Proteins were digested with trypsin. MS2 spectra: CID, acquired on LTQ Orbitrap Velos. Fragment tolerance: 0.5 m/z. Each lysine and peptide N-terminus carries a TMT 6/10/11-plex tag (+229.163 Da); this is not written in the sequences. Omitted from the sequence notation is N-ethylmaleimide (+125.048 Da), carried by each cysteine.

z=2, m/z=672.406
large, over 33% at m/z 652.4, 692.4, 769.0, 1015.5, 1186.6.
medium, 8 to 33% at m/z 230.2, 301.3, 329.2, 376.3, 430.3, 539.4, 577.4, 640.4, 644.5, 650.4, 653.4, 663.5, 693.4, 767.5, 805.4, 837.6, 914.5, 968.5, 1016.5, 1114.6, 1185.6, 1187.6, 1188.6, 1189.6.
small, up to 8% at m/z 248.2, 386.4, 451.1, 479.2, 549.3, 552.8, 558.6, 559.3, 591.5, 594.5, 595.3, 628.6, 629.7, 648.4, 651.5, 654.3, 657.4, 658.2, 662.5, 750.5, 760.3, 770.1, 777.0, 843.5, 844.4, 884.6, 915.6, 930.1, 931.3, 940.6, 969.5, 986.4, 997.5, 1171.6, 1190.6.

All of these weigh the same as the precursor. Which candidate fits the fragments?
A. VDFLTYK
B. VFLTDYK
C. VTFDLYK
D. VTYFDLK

C. The b and y ions that match come to 9 for A, 7 for B, 12 for C and 6 for D.

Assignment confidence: 99%
Peaks accounted for: y1 = 376.3; y2 = 539.4; y3 = 652.4; y4 = 767.5; y5 = 914.5; y6 = 1015.5; b1 = 329.2; b2 = 430.3; b3 = 577.4; b4 = 692.4; b5 = 805.4; b6 = 968.5; y4-NH3 = 750.5; y6-H2O = 997.5; b3-H2O = 559.3; a1 = 301.3; a3 = 549.3; a6 = 940.6; p-H2O++ = 663.5; y3 M+1 = 653.4; b4 M+1 = 693.4; y5 M+1 = 915.6; b6 M+1 = 969.5; y6 M+1 = 1016.5